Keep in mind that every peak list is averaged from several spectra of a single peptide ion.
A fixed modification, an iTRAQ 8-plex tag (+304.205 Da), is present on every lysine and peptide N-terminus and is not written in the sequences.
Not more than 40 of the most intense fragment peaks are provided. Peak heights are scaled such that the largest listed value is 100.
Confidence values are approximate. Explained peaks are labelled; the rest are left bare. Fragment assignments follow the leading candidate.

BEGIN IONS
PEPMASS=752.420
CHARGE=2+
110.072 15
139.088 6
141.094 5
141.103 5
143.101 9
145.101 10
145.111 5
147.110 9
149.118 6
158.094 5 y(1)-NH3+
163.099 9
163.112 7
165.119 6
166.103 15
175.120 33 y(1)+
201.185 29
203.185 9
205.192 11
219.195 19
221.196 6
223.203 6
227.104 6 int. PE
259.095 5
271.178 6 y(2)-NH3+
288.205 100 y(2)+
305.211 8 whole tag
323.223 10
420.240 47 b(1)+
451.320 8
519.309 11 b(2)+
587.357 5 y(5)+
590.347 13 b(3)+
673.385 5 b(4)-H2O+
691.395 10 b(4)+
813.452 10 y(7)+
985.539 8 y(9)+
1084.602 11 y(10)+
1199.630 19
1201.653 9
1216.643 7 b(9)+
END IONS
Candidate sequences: {"DVATPEIADIR": 0.99}
Modified residues: only the fixed ones

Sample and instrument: Material from Escherichia coli was analysed. MS2 fragmentation method: HCD.